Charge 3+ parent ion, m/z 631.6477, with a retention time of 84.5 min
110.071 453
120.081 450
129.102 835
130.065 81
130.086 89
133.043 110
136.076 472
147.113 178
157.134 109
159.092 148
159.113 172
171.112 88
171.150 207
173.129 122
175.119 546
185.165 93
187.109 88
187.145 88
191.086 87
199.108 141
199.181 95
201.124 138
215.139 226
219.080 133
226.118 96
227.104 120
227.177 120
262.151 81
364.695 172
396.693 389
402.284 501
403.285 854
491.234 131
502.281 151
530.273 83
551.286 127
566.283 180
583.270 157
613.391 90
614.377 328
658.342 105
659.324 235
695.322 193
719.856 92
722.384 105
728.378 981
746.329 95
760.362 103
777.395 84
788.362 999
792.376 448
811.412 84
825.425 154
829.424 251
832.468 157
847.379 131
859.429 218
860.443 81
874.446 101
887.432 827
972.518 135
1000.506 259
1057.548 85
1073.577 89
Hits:
- MREIEEVLTPEMLM(ox)R (60%)
- MREIEEVLTPEM(ox)LMR (40%)
Too few site-determining ions to place the modification firmly.
Organism: Homo sapiens; Observed mass: 1891.921 Da
Assignments, taking the likeliest candidate: 788.362 b6, 728.378 y6-CH4SO, 887.432 b7, 175.119 y1, 792.376 y6, 396.693 y6 2+, 1000.506 b8, 829.424 y7-CH4SO, 659.324 b5, 695.322 y5, 566.283 y4, 364.695 y6-CH4SO 2+, 502.281 a4, 972.518 a8, 551.286 b9 2+, 777.395 b13-H2O 2+, 530.273 b4

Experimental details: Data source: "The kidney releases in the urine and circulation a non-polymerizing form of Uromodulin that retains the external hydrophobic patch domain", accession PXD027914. Sample origin: Homo sapiens. Recorded for this sample: material: urine; method: Orbitrap Exploris 480, FAIMS 3 compensation voltages, 180 min gradient. Proteins were cut into peptides with trypsin. Fragment ions were generated by HCD.